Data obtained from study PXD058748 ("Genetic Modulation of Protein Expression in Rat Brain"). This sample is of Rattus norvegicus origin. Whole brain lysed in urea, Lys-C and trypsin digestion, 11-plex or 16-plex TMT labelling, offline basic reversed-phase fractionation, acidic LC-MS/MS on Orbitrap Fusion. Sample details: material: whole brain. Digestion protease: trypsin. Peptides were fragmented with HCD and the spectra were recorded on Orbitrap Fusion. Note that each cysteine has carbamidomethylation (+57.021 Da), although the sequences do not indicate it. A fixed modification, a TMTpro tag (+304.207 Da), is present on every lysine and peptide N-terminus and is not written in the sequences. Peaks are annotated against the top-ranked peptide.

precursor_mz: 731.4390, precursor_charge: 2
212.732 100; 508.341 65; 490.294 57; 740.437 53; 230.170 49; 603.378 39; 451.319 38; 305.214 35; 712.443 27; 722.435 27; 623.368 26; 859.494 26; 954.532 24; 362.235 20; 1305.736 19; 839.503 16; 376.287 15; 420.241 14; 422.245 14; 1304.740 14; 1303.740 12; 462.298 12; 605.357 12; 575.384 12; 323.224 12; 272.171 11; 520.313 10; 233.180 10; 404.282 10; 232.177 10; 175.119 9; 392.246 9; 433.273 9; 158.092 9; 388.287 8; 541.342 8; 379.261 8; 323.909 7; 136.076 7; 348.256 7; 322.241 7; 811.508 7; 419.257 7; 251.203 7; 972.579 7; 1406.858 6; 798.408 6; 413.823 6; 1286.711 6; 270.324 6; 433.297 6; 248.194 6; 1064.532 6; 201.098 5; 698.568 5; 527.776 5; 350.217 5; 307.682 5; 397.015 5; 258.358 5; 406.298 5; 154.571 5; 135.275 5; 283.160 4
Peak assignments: 508.341: y2+, 490.294: b2+, 740.437: b4+, 603.378: b3+, 451.319: y1+, 305.214: cleaved tag, 712.443: a4+, 722.435: y4+, 623.368: y3+, 859.494: y5+, 954.532: b6+, 362.235: b1+, 839.503: b5+, 462.298: a2+, 605.357: y3-H2O+, 575.384: a3+, 811.508: a5+, 972.579: y6+, 350.217: internal LHV
Best candidate: GQLHVDGK [99%]
Modifications: only the fixed ones
Chemical formula: C52[13C]14H110N14[15N]4O18
Calculated mass: 1460.8597 Da
Bond coverage: 7 of 7
Species: Rattus norvegicus
Observed mass: 1460.863 Da